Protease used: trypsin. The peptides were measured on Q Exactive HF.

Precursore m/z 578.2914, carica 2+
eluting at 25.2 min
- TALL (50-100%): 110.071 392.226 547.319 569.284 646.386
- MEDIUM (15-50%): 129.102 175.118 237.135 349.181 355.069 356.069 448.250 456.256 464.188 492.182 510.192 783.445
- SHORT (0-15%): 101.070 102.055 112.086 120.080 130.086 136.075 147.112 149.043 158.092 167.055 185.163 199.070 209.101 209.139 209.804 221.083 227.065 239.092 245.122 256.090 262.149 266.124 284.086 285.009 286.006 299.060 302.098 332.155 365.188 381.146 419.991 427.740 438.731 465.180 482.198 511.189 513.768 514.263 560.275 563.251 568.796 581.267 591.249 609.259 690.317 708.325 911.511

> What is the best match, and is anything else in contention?
EDGAHVVVSSR
Conf.: 99%

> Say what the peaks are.
102.055 -> a1, 110.071 -> imm(H), 112.086 -> imm(R-NH3), 158.092 -> y1-NH3, 175.118 -> y1, 209.101 -> int(AH), 209.139 -> int(HV-CO), 227.065 -> b2-H2O, 237.135 -> int(HV), 245.122 -> y2-NH3, 262.149 -> y2, 266.124 -> int(GAH), 284.086 -> b3-H2O, 302.098 -> b3, 332.155 -> y3-NH3, 349.181 -> y3, 392.226 -> y7^2, 427.740 -> y8^2, 448.250 -> y4, 456.256 -> y9^2, 482.198 -> a5, 492.182 -> b5-H2O, 510.192 -> b5, 513.768 -> y10^2, 547.319 -> y5, 569.284 -> precursor-H2O^2, 581.267 -> a6, 591.249 -> b6-H2O, 609.259 -> b6, 646.386 -> y6, 690.317 -> b7-H2O, 708.325 -> b7, 783.445 -> y7, 911.511 -> y9

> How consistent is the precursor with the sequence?
Since the calculated m/z is 578.2913, the error works out to +0.2 ppm.

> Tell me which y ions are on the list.
y1, y2, y3, y4, y5, y6, y7, y8, y9 and y10.